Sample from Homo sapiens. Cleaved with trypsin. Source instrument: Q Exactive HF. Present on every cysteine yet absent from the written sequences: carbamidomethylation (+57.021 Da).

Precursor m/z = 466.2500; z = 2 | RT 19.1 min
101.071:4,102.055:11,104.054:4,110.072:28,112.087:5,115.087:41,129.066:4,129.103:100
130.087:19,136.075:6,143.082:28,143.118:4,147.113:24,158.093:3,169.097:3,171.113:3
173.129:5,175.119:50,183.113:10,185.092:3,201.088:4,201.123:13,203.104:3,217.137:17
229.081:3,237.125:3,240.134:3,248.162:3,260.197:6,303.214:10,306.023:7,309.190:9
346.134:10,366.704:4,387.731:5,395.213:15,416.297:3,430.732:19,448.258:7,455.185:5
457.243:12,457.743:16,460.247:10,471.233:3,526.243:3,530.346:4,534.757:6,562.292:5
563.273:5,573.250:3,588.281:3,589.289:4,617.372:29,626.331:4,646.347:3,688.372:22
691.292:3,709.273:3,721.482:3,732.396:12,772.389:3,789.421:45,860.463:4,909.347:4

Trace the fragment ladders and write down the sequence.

Precursor m/z = 466.2500, charge = 2+, neutral mass = 930.485 Da.

y series, read from the C-terminus, starting from water plus a proton (19.018):
y1 175.119: +156.101 = R
y2 303.214: +128.095 = K
y3 416.297: +113.083 = L/I
y5 617.372: +201.075 = a gap, perhaps N + S
y6 732.396: +115.024 = D
y7 789.421: +57.025 = G
y8 860.463: +71.042 = A
Gap between the last y ion and the whole peptide (MH+): 71.03 = A

That gives AAGD[201.075 Da]LKR; these steps do not settle the rest. Each L may be isoleucine.

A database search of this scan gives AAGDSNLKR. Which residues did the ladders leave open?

SN weighs 201.075, for the gap of 201.075.
Its calculated mass is 930.488 Da, and the precursor gives 930.485.

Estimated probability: 99%
Assignments: 175.119 y1 | 303.214 y2 | 416.297 y3 | 617.372 y5 | 309.190 y5++ | 732.396 y6 | 366.704 y6++ | 789.421 y7 | 395.213 y7++ | 860.463 y8 | 430.732 y8++ | 143.082 b2 | 158.093 y1-NH3 | 772.389 y7-NH3 | 115.087 a2 | 457.243 prec-H2O++ | 101.071 int. AG-CO | 129.066 int. AG | 112.087 R-NH3 immonium